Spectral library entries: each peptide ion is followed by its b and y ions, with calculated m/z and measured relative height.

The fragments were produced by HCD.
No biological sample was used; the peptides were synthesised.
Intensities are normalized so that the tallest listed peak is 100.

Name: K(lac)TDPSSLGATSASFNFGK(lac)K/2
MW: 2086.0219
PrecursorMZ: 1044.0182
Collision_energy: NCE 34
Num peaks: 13
147.1128 56 y1
302.1711 61 b2
347.2289 32 y2
404.2504 55 y3
417.1980 72 b3
551.3188 50 y4
899.4622 48 y7
970.4993 30 y8
1057.5312 50 y9
1158.5790 41 y10
1286.6376 100 y12
1486.7537 43 y14
1573.7856 34 y15

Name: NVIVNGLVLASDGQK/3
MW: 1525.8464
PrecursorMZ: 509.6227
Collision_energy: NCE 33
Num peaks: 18
147.1128 26 y1
214.1186 42 b2
275.1714 5 y2
327.2027 33 b3
332.1928 40 y3
359.6901 2 y7++
426.2711 10 b4
447.2198 15 y4
534.2518 63 y5
597.3355 39 b6
605.2889 94 y6
710.4196 15 b7
718.3730 100 y7
809.4880 4 b8
817.4414 43 y8
930.5255 3 y9
987.5469 7 y10
1101.5898 12 y11

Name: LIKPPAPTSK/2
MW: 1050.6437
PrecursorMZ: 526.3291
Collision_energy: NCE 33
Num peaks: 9
147.1128 4 y1
227.1754 7 b2
234.1448 5 y2
349.1976 15 y7++
413.2451 12 y8++
432.2453 11 y4
600.3351 11 y6
697.3879 100 y7
825.4828 17 y8

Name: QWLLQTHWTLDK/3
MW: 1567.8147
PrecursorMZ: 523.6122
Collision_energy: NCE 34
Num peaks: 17
147.1128 100 y1
262.1397 83 y2
315.1452 12 b2
375.2238 33 y3
400.2085 41 y6++
428.2292 8 b3
450.7323 23 y7++
476.2715 62 y4
514.7616 14 y8++
547.2825 20 b8++
571.3036 46 y9++
627.8457 31 y10++
662.3508 98 y5
799.4097 52 y6
900.4574 68 y7
1028.5160 33 y8
1141.6000 9 y9

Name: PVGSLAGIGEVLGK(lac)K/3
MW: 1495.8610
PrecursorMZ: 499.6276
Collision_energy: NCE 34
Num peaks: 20
147.1128 19 y1
197.1284 20 b2
254.1499 16 b3
259.1708 3 y4++
308.7050 3 y5++
341.1819 13 b4
347.2289 29 y2
404.2504 100 y3
454.2660 16 b5
517.3344 95 y4
525.3031 11 b6
582.3246 34 b7
616.4028 47 y5
695.4086 10 b8
745.4454 15 y6
752.4301 7 b9
802.4669 76 y7
881.4727 13 b10
972.5724 4 y9
980.5411 5 b11

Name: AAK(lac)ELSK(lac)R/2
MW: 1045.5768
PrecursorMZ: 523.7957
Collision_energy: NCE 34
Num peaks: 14
143.0815 10 b2
175.1190 19 y1
288.1792 1 y4++
343.1976 31 b3
375.2350 6 y2
452.7585 19 y6++
462.2671 34 y3
472.2402 10 b4
488.2771 2 y7++
575.3511 64 y4
585.3243 2 b5
704.3937 100 y5
904.5098 36 y6
975.5469 3 y7

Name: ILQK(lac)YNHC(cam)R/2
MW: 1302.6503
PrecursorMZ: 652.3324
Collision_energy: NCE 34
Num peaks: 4
175.1190 100 y1
227.1754 87 b2
355.2340 57 b3
555.3501 38 b4

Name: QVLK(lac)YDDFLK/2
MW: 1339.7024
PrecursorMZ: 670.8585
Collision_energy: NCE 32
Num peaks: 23
147.1128 54 y1
228.1343 44 b2
260.1969 26 y2
319.1632 1 y5++
341.2183 23 b3
400.6949 1 y6++
407.2653 28 y3
500.7529 12 y7++
522.2922 26 y4
541.2637 1 b8++
541.3344 2 b4
557.2950 15 y8++
597.8057 1 b9++
637.3192 31 y5
704.3978 1 b5
800.3825 100 y6
819.4247 1 b6
934.4517 1 b7
1000.4986 52 y7
1081.5200 1 b8
1113.5826 56 y8
1194.6041 1 b9
1212.6511 3 y9

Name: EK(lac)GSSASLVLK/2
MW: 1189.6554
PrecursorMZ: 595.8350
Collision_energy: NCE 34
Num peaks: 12
147.1128 33 y1
260.1969 24 y2
330.1660 16 b2
359.2653 15 y3
387.1874 3 b3
472.3493 6 y4
531.3137 6 y10++
559.3813 13 y5
630.4185 16 y6
717.4505 21 y7
804.4825 17 y8
861.5040 100 y9

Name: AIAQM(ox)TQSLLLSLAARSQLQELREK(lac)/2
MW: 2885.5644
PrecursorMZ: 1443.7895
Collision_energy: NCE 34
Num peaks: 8
760.3658 25 b7
847.3978 5 b8
960.4819 45 b9
1073.5659 36 b10
1186.6500 26 b11
1700.9290 96 y14
1814.0131 100 y15
1927.0970 42 y16

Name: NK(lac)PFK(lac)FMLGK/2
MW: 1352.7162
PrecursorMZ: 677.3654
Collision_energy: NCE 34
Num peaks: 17
147.1128 5 y1
204.1343 23 y2
315.1663 60 b2
317.2183 11 y3
412.2191 2 b3
448.2588 12 y4
471.7595 1 y7++
520.2859 17 y8++
559.2875 1 b4
595.3272 22 y5
620.3439 2 y9++
759.4036 1 b5
795.4433 16 y6
906.4720 1 b6
942.5117 17 y7
1037.5125 1 b7
1039.5645 100 y8

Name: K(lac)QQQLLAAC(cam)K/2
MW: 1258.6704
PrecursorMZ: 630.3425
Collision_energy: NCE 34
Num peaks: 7
147.1128 63 y1
329.1819 100 b2
349.6952 5 b5++
457.2405 32 b3
585.2991 18 b4
698.3832 17 b5
811.4672 7 b6

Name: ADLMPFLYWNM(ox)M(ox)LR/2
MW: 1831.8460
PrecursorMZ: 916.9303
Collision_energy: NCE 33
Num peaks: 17
175.1190 14 y1
187.0713 14 b2
288.2030 4 y2
300.1554 100 b3
431.1959 6 b4
435.2384 3 y3
523.2333 2 y7++
582.2738 3 y4
675.3171 2 b6
696.3168 15 y5
701.8359 7 y10++
767.3562 1 y11++
882.3961 28 y6
1045.4594 32 y7
1158.5435 16 y8
1305.6118 5 y9
1402.6647 28 y10